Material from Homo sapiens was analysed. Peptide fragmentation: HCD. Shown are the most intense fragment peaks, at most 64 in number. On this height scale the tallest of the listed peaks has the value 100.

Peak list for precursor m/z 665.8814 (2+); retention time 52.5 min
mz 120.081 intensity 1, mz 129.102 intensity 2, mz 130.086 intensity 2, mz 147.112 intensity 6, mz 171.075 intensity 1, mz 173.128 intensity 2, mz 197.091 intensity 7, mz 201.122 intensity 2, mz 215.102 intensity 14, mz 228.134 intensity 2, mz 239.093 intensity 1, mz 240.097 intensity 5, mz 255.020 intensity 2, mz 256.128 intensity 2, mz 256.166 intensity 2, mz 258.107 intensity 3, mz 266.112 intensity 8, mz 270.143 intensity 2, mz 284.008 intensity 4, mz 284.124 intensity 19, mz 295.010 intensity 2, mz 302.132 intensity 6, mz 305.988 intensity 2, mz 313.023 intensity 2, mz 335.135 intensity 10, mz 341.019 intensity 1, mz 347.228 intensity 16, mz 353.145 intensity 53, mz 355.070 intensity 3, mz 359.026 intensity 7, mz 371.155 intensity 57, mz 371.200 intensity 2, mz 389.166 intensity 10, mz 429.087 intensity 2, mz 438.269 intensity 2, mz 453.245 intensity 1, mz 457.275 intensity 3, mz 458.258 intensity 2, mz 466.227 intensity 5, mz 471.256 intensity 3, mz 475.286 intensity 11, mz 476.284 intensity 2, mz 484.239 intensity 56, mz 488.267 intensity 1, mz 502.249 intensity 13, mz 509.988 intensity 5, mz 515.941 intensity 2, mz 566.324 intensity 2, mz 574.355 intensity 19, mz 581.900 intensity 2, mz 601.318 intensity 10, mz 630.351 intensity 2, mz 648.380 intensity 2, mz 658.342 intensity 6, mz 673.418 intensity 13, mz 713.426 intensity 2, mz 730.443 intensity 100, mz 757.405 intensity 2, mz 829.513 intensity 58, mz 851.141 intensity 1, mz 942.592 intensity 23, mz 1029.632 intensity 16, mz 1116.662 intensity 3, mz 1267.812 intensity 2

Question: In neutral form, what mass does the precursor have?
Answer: Taking the proton mass 1.00728 off the m/z and then multiplying by 2 gives 1329.748 Da.

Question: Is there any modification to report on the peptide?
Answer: Yes. Modification(s): acetylation on the N-terminus.

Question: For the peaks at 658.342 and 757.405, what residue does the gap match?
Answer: Measured gap 99.063 versus residue mass 99.068: a match to valine (V).

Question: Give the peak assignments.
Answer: y1 at 147.112, y3 at 347.228, y4 at 475.286, y5 at 574.355, y6 at 673.418, y7 at 730.443, y8 at 829.513, y9 at 942.592, y10 at 1029.632, y11 at 1116.662, b2 at 215.102, b3 at 302.132, b4 at 389.166, b5 at 502.249, b6 at 601.318, b7 at 658.342, b8 at 757.405, y1-H2O at 129.102, y1-NH3 at 130.086, y4-H2O at 457.275, y4-NH3 at 458.258, y7-NH3 at 713.426, b2-H2O at 197.091, b3-H2O at 284.124, b4-H2O at 371.155, b5-H2O at 484.239, internal-SL-CO at 173.128, internal-SL at 201.122, internal-VQ at 228.134, internal-VGV at 256.166

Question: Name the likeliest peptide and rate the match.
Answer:
#1 (+42.01)-ATSSLVGVVQSIK, probability 0.99

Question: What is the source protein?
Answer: Protein FAM131C (FAM131C, Q96AQ9), residues 84 to 96.

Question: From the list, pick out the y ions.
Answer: y1, y3, y4, y5, y6, y7, y8, y9, y10 and y11.

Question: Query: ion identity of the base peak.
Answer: That peak, m/z 730.443, is y7: the last 7 residues (GVVQSIK), charge 1+.

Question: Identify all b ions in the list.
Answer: b2, b3, b4, b5, b6, b7 and b8.